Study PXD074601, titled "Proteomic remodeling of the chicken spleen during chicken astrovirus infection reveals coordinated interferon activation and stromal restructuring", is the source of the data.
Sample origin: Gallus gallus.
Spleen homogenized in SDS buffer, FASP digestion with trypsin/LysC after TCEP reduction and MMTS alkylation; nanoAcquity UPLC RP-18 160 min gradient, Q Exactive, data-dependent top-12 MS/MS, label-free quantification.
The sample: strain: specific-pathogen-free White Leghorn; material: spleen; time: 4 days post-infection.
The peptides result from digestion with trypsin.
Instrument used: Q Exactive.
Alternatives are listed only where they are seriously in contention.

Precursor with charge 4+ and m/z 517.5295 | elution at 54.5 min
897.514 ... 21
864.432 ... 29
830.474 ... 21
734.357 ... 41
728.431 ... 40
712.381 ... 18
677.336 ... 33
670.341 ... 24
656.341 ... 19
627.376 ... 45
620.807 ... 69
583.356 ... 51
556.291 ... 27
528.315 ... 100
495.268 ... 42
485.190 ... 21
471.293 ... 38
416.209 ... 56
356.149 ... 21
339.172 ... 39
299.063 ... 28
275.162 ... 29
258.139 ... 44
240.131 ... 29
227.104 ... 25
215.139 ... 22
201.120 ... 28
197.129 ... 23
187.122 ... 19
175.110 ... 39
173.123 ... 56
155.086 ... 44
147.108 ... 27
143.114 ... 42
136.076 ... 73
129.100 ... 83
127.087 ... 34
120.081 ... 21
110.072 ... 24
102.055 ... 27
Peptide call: KEAGELKPEEEVTVGPVQK
Posterior probability: 0.90
Close rivals: -
Elemental formula: C90H151N23O32
Monoisotopic mass: 2066.0895 Da
Error: -0.3 ppm
Explained intensity: 25%
Bonds covered: 6 of 18
Source protein: Coatomer subunit beta (COPB1, Q5ZIA5)
Species: Gallus gallus
Peak labels:
ion	m/z
Imm-E	102.055
y4	471.293
int PEEE	485.190
y5	528.315
b10(2+)	556.291
b11(2+)	620.807
y12(2+)	656.341
b12(2+)	670.341
y7	728.431